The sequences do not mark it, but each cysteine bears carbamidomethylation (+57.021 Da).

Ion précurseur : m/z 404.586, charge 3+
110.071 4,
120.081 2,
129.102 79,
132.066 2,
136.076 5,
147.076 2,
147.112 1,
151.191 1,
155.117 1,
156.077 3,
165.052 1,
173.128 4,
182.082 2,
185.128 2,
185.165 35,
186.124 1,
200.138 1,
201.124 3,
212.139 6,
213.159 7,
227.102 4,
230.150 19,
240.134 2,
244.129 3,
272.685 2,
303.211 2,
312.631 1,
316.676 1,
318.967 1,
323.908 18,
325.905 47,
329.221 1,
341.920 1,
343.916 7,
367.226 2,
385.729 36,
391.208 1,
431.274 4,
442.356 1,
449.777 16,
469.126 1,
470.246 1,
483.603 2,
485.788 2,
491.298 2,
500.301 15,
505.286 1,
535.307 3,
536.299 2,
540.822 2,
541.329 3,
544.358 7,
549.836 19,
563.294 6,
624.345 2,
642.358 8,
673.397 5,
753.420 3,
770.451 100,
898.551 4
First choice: LVTKPEIQRK, probability 0.99
Modified residues: none | Elemental formula: C54H98N16O15 | Theoretical neutral mass: 1210.7398 Da | Share of listed intensity explained: 73% | Bond coverage: 9 of 9 | From protein: Cytochrome P450 1A2 (CYP1A2, P05177) | Residues: 333-342 | Taxon: Homo sapiens | Observed mass: 1210.736 Da | Residues whose order the peaks leave open: none
What each peak is: 129.102 -> y1-H2O, 147.112 -> y1, 173.128 -> int VT-CO, 185.165 -> a2, 201.124 -> int VT, 212.139 -> int TK-H2O, 213.159 -> b2, 227.102 -> int PE, 230.150 -> int TK, 272.685 -> y4^2+, 303.211 -> y2, 385.729 -> y6^2+, 431.274 -> y3, 449.777 -> y7^2+, 491.298 -> y8-H2O^2+, 500.301 -> y8^2+, 540.822 -> y9-H2O^2+, 541.329 -> y9-NH3^2+, 544.358 -> y4, 549.836 -> y9^2+, 624.345 -> int PEIQR, 673.397 -> y5, 753.420 -> y6-NH3, 770.451 -> y6, 898.551 -> y7

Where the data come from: Organism: Homo sapiens. Fragmentation by HCD.